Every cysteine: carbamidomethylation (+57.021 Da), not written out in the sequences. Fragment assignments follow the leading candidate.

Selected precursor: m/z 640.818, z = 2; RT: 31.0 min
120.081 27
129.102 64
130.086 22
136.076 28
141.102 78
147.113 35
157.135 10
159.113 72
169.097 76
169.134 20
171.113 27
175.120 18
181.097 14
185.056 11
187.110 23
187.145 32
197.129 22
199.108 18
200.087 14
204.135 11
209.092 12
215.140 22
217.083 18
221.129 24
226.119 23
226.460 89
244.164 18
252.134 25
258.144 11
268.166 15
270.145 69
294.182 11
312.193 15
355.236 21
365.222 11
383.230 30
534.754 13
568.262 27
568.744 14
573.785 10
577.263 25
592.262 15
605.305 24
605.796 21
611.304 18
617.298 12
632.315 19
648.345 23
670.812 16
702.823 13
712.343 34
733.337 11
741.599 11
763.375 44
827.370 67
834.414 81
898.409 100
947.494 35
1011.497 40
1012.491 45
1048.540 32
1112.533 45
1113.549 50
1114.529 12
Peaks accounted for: 120.08 (imm(F)) | 141.10 (a2) | 169.10 (b2) | 175.12 (y1) | 252.13 (b3-H2O) | 270.15 (b3) | 294.18 (int. PTL-H2O) | 312.19 (int. PTL) | 355.24 (a4) | 365.22 (b4-H2O) | 383.23 (b4) | 605.31 (y11^2) | 611.30 (y5) | 632.32 (precursor-NH3^2) | 648.35 (y6-CH4SO) | 712.34 (y6) | 763.38 (y7-CH4SO) | 827.37 (y7) | 834.41 (y8-CH4SO) | 898.41 (y8) | 947.49 (y9-CH4SO) | 1011.50 (y9) | 1048.54 (y10-CH4SO) | 1112.53 (y10)
Putative peptide: APTLADTAM(ox)FAR (0.99)
Modifications: oxidation on M9 | Theoretical neutral mass: 1279.6231 Da | Intensity explained: 50% | Bonds covered: 8 of 11 | Residues whose order the peaks leave open: A8-A11

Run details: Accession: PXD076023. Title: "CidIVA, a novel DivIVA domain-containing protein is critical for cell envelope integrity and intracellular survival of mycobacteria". The sample: organism: Mycobacterium smegmatis; material: cell lysate immunoprecipitate; treatment: anti-FLAG pull-down; time: 12 h growth. Proteins were digested with trypsin. Acquired on orbitrap with HCD.